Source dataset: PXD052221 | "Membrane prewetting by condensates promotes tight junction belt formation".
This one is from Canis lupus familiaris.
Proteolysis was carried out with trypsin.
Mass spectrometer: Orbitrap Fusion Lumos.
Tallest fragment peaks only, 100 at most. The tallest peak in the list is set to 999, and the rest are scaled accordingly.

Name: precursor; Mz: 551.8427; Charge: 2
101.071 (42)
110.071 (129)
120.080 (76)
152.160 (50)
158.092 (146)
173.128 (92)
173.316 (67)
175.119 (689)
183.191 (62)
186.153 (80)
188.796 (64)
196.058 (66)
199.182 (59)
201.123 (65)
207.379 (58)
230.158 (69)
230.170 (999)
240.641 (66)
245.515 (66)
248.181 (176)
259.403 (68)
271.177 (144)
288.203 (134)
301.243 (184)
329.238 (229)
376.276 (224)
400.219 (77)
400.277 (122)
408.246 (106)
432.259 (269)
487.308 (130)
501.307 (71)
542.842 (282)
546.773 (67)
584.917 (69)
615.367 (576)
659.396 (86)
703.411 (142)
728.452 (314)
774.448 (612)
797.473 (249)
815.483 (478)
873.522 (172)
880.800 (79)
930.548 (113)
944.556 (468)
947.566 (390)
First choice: [+229.1629]-VASQLSIR (prob. 99%)
Elemental formula: C45[13C]4H88N13[15N]O14
Cleavages seen: 7 of 7
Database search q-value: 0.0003
Fragment assignments:
- 101.071: imm Q
- 158.092: y1-NH3
- 173.128: internal LS-CO
- 175.119: y1
- 201.123: internal LS
- 230.170: cleaved tag
- 271.177: y2-NH3
- 288.203: y2
- 301.243: a1
- 329.238: b1
- 400.219: internal ASQL
- 400.277: b2
- 487.308: b3
- 542.842: p-H2O(2+)
- 615.367: b4
- 703.411: y6
- 728.452: b5
- 774.448: y7
- 797.473: b6-H2O
- 815.483: b6